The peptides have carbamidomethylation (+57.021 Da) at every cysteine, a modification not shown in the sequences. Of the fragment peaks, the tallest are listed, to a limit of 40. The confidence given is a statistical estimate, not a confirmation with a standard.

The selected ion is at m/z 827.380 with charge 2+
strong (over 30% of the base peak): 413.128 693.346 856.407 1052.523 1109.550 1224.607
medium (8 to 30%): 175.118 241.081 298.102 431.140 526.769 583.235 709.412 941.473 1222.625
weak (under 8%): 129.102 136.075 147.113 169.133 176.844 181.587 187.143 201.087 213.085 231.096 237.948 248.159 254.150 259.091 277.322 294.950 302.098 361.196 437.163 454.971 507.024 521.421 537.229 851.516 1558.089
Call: EEGDLGPVYGFQWR at M+1 (0.90)
Modifications: none
Chemical formula: C76H105N19O23
Calculated mass: 1651.7631 Da
Intensity explained: 73%
Cleavages seen: 8 of 13
Neutral mass: 1652.745 Da (M+1 peak)
Residues the ladder does not order: G3-D4, P7-V8, G10-Q12
Fragment ions: 175.118 y1, 361.196 y2, 693.346 y5, 856.407 y6, 1052.523 y8, 526.769 y8 2+, 1109.550 y9, 1222.625 y10, 259.091 b2, 431.140 b4, 241.081 b2-H2O, 298.102 b3-H2O, 413.128 b4-H2O, 583.235 b6-H2O, 231.096 a2, 254.150 internal-GPV, 302.098 internal-EGD, 136.075 Y immonium

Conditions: The sample comes from Homo sapiens. The proteins had been digested by trypsin. Note that fragmentation was by HCD.